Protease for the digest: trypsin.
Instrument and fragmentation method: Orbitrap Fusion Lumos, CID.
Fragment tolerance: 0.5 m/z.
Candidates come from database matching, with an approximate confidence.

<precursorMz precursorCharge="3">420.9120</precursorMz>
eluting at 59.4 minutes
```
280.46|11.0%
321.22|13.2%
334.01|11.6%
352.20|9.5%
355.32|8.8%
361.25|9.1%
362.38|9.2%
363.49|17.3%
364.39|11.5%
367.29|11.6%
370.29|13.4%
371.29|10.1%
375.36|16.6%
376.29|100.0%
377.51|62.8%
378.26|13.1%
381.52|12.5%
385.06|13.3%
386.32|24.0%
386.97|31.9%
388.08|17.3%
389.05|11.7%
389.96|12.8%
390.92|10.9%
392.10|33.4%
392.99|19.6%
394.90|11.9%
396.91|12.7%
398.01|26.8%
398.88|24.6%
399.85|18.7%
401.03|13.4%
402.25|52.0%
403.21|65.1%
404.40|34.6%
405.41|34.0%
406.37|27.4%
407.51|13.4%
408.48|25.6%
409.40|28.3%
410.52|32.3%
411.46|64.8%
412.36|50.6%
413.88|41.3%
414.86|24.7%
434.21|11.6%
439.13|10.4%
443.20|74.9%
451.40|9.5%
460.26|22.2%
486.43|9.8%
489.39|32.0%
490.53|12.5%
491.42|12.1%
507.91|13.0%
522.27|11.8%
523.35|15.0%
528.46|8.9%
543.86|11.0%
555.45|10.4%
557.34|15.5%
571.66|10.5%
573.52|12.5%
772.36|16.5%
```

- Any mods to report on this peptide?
  Yes, it is modified: a TMT 6/10/11-plex tag on the N-terminus and a TMT 6/10/11-plex tag on K8.

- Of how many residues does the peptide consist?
  The peptide is 8 residues long.

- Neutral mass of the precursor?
  Neutral mass = 3 × (m/z − 1.00728) = 1259.714 Da.

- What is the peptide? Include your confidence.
  (+229.16)-DDPGSAIK(+229.16)
Confidence in the match: 99%
Could also be: -

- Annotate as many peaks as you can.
    376.29 y1
  386.97 b6++
  443.20 b7++
  460.26 b2
  489.39 y2
  490.53 y2 iso1
  557.34 b3
  772.36 b6

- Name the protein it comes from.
  Large ribosomal subunit protein uL10 (rplJ, Q31QK5), residues 88 to 95.

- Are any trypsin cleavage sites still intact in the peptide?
  No missed cleavages.

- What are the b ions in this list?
  b2, b3, b6 and b7.

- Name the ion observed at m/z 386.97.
  Identity of m/z 386.97: b6++ - the first 6 residues (DDPGSA), charge 2+.